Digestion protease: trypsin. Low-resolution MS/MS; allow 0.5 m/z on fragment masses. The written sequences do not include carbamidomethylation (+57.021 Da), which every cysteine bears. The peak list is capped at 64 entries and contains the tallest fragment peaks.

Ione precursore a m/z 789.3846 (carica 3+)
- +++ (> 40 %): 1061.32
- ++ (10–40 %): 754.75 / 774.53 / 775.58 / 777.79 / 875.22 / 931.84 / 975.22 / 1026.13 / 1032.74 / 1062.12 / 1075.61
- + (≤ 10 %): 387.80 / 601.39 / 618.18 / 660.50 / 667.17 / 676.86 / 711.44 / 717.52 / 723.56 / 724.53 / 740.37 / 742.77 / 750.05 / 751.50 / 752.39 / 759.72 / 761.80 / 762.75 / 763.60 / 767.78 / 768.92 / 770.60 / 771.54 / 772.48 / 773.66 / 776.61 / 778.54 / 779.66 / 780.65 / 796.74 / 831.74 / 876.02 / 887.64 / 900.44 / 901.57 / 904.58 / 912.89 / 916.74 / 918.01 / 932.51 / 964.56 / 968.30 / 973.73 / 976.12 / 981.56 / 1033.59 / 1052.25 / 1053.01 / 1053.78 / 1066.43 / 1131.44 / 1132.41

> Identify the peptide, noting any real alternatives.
{"NMGDSLSSELRECLPIFLER": "near certain"}

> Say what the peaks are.
b6 618.18; y11²⁺ 723.56; y6 774.53; y6 M+1 775.58; y14²⁺ 875.22; y7 887.64; y15²⁺ 931.84; y16²⁺ 975.22; y17²⁺ 1032.74; y18²⁺ 1061.32

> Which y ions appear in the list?
y6, y7, y11, y14, y15, y16, y17 and y18.

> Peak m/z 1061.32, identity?
m/z 1061.32 is labelled y18²⁺, which refers to the last 18 residues (GDSLSSELRECLPIFLER), charge 2+.